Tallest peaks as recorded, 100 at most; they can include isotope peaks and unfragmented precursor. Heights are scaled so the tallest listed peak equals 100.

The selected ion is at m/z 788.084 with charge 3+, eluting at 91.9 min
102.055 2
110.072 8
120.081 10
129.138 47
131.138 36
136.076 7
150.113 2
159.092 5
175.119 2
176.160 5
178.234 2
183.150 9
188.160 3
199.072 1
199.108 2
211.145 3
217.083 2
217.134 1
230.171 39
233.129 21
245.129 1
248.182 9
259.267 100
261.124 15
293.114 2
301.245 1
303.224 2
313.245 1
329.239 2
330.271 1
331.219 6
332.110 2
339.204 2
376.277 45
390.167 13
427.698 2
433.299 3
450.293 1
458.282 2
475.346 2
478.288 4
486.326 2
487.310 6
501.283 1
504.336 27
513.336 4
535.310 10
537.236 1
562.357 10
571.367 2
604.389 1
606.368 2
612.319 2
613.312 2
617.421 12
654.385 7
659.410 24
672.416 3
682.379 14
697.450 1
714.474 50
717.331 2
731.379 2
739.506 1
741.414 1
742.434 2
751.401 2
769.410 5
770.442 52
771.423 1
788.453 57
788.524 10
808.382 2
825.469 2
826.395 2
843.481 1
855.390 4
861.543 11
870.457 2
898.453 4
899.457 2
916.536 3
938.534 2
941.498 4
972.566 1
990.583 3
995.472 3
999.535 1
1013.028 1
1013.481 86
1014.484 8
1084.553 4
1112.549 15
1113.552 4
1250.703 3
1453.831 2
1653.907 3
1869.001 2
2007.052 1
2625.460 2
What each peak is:
102.055  Imm-E
120.081  Imm-F
129.138  reporter
131.138  reporter
136.076  Imm-Y
183.150  internal-PI-CO
199.072  internal-SE-H2O
211.145  internal-PI
217.083  internal-SE
217.134  internal-FP-CO
230.171  cleaved tag
233.129  internal-PY-CO
245.129  internal-FP
261.124  internal-PY
293.114  internal-YE
303.224  a(1)+
331.219  b(1)+
332.110  internal-SED
339.204  internal-PIQ
376.277  y(1)+
390.167  internal-PYE
450.293  a(2)+
478.288  b(2)+
486.326  y(2)-H2O+
487.310  y(2)-NH3+
504.336  y(2)+
535.310  b(3)+
537.236  internal-PYEF
617.421  y(3)+
654.385  a(4)+
682.379  b(4)+
697.450  y(4)-NH3+
714.474  y(4)+
741.414  a(5)+
751.401  b(5)-H2O+
769.410  b(5)+
861.543  y(5)+
870.457  a(6)+
898.453  b(6)+
899.457  b(6)+ iso1
972.566  y(6)-H2O+
990.583  y(6)+
995.472  b(7)-H2O+
1013.481  b(7)+
1014.484  b(7)+ iso1
1084.553  a(8)+
1112.549  b(8)+
1113.552  b(8)+ iso1
1250.703  y(8)+
Best match: (+229.16)-TFGFSEDVPYEFPIQK(+229.16)
Certainty: high
Monoisotopic mass: 2361.2298 Da
Share of listed intensity explained: 61%
Bonds covered: 14 of 15
Neutral mass: 2361.230 Da
Order not fixed by the main ion series: P9-Y10

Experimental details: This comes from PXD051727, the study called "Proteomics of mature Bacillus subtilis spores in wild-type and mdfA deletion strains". In terms of species, the sample is from Bacillus subtilis PY79. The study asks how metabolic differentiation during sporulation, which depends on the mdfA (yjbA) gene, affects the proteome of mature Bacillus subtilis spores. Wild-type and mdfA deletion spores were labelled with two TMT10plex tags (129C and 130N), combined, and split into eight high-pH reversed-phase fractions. The sample: strain: PY79; material: mature spores; extract: high pH reversed-phase peptide fraction; fraction: 5. enzyme=trypsin. Data were collected on Orbitrap Fusion.